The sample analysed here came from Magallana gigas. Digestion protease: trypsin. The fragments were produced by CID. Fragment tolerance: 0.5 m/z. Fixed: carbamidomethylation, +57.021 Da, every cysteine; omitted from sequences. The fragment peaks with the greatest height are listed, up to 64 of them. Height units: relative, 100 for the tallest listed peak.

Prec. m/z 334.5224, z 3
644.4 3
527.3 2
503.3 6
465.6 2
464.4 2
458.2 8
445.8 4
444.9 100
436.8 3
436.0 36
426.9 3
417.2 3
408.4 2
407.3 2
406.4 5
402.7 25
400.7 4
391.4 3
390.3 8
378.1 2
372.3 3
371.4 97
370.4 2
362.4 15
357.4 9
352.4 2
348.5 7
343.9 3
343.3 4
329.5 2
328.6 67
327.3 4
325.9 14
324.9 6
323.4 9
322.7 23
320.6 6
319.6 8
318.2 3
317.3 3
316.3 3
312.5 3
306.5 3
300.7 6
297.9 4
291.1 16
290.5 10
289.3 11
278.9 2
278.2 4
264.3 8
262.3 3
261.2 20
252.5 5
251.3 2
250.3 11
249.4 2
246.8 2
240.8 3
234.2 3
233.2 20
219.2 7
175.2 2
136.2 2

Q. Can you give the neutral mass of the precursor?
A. First m/z − 1.00728, then × 3: 1000.545 Da.

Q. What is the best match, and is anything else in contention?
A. IFTIHTNR
Estimated probability: 99%

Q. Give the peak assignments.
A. 175.2 -> y1; 233.2 -> a2; 261.2 -> b2; 264.3 -> y4++; 289.3 -> y2; 328.6 -> precursor-H2O+++; 357.4 -> b6++; 362.4 -> b3 or y6-H2O++; 371.4 -> y6++; 390.3 -> y3; 391.4 -> y3 M+1; 436.0 -> y7-H2O++; 444.9 -> y7++; 527.3 -> y4

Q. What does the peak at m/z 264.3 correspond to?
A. The peak at m/z 264.3 comes from y4++, that is, the last 4 residues (HTNR), charge 2+.

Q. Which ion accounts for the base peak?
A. mz=444.9; ion=y7++; description=the last 7 residues (FTIHTNR), charge 2+

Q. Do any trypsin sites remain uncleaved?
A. There are none.

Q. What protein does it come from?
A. Phospholipase B1, membrane-associated (CGI_10015357, K1QLT5), residues 803 to 810 (not unique: other genes encoding it, 5).